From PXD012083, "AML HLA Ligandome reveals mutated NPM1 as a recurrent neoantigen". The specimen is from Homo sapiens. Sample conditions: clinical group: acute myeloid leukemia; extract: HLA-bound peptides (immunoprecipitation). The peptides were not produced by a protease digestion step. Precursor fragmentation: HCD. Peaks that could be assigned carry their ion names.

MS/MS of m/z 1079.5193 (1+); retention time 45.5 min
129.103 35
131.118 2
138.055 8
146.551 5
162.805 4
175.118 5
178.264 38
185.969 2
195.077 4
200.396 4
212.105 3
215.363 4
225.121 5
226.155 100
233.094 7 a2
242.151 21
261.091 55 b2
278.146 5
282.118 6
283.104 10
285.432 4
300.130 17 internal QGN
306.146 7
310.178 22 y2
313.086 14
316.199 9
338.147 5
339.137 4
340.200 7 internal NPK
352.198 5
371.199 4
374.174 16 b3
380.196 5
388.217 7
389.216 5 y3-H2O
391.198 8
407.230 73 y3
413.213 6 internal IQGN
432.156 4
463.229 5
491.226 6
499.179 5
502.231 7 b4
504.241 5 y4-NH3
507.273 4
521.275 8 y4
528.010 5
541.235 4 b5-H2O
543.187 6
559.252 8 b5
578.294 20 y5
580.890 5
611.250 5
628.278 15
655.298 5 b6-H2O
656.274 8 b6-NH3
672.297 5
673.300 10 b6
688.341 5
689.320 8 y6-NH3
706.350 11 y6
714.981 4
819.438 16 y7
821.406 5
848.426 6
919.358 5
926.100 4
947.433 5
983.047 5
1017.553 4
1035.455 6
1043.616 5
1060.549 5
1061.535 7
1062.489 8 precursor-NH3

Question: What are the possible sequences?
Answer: MEIQGNPKY
Probability correct: 99%

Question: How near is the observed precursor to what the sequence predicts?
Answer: The calculated m/z equals 1079.5190; accordingly, the error equals +0.3 ppm.

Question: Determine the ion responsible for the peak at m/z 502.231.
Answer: m/z 502.231, ion b4, the first 4 residues (MEIQ), charge 1+.

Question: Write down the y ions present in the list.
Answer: y2, y3, y4, y5, y6 and y7.